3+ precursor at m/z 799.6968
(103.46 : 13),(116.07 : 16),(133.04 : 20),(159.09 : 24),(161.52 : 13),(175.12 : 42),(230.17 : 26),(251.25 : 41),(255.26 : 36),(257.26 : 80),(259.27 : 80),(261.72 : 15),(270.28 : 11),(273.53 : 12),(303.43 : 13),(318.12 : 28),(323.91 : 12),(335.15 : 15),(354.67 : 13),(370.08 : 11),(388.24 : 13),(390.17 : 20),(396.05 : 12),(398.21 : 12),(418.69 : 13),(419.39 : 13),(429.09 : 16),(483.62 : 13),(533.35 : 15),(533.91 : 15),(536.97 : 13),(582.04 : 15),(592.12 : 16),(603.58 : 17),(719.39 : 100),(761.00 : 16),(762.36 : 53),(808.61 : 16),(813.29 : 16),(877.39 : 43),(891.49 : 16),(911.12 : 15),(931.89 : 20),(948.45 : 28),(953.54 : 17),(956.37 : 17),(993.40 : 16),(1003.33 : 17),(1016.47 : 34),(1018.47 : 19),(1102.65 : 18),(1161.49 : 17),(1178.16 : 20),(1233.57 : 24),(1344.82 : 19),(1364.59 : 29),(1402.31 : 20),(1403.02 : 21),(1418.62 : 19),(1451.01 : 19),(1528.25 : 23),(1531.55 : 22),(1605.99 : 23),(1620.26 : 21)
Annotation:
| m/z | ion |
|---|---|
| 175.12 | y1 |
| 335.15 | y2 |
| 719.39 | y6 |
| 948.45 | y8 |
| 1364.59 | y11 |
| 388.24 | b2 |
| 762.36 | b5 |
| 877.39 | b6 |
| 318.12 | y2-17 |
| 1161.49 | y10-17 |
| 1016.47 | b7-17 |
| 133.04 | Imm-C(cam) |
| 159.09 | Imm-W |
| 230.17 | tag ion |
Putative peptide: [+229.1629]-GTVC[+57.0215]DDRWDDNDATVIC[+57.0215]R, 0.90
Elemental formula: C94[13C]4H154N29[15N]O36S2; Matched intensity: 32%; Organism: Mytilus galloprovincialis; Neutral mass: 2396.069 Da; Order not fixed by the main ion series: G1-T2, V3-D5, W8-D10, N11-D12, A13-I16

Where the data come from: The sample was obtained from Mytilus galloprovincialis. Experimental condition: run type: fraction series; material: gills; mixed conditions: control, solvent control (acetone) and TDCPP 10 µg/L at 7 and 28 days; extract: high pH reversed-phase peptide fraction; fraction: fraction 1. Cleaved with trypsin. The instrument was LTQ Orbitrap Elite.